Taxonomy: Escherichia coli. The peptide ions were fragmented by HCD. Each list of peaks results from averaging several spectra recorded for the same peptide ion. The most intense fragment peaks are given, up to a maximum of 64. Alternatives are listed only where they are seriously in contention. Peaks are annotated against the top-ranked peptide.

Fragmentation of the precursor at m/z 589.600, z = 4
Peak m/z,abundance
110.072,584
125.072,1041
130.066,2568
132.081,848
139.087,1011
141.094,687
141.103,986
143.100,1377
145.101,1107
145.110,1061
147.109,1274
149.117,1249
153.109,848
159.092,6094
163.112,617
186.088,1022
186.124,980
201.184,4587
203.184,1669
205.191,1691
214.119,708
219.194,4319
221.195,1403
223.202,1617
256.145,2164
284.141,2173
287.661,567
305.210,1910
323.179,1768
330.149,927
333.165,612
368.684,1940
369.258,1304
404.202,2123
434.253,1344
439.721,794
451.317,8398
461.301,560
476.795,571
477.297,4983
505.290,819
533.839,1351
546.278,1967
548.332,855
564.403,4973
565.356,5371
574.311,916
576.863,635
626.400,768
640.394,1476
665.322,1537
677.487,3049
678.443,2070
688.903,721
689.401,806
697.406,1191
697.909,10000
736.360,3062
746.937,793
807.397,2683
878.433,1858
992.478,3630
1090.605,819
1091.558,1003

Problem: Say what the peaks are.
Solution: 451.317 [y1+ +K(+304.21)], 565.356 [y2+ +N], 678.443 [y3+ +I], 369.258 [b1++ +(+304.21)-K(+304.21)], 477.297 [b3++ +TD], 533.839 [b4++ +L], 640.394 [b6++ +NV], 697.909 [b7++ +D], 548.332 [y2-NH3+], 688.903 [b7-H2O++], 159.092 [imm(W)], 305.210 [cleaved tag], 689.401 [b7-H2O++ isotope]

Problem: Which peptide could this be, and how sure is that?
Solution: (+304.21)-K(+304.21)TDLNVDPWINK(+304.21)
Probability correct: 99%

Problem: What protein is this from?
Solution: Cyclopropane-fatty-acyl-phospholipid synthase (cfa, P0A9H7), residues 272 to 283.